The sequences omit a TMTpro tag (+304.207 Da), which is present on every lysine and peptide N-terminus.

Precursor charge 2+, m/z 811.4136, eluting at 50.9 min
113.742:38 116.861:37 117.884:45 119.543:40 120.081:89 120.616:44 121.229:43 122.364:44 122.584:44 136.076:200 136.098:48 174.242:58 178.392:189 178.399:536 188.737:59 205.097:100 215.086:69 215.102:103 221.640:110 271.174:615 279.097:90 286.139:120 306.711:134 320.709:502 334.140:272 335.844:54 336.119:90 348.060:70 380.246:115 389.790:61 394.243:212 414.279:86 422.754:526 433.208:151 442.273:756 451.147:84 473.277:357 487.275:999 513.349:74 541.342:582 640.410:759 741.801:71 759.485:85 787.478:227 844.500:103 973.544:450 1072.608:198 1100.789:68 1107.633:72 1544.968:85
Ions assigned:
442.273 → b(1) +H
541.342 → b(2) +V
640.410 → b(3) +V
787.478 → b(4) +F
844.500 → b(5) +G
973.544 → b(6) +E
487.275 → b(6)^2+
1072.608 → b(7) +V
414.279 → a(1)
513.349 → a(2)
759.485 → a(4)
205.097 → internal-FG
286.139 → internal-GEV
334.140 → internal-FGE
433.208 → internal-VFGE
120.081 → Imm-F
Peptide: HVVFGEVLDGMD (confident)
Modifications: only the fixed ones
Error: -1.0 ppm
Bonds covered: 7 of 11
Protein match: Peptidyl-prolyl cis-trans isomerase D (CPR5, P35176)
Location: 157-168
Observed mass: 1620.813 Da
Specificity: one end was not made by the enzyme

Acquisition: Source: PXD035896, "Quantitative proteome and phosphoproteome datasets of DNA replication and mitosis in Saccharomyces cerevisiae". Material from Saccharomyces cerevisiae was analysed. Sample conditions: strain: W303; material: cells; genotype: wild type; medium: YEPD (yeast extract, peptone, glucose); method: TMT isobaric labelling. Protein digestion was performed with trypsin. Fragmentation was carried out by HCD.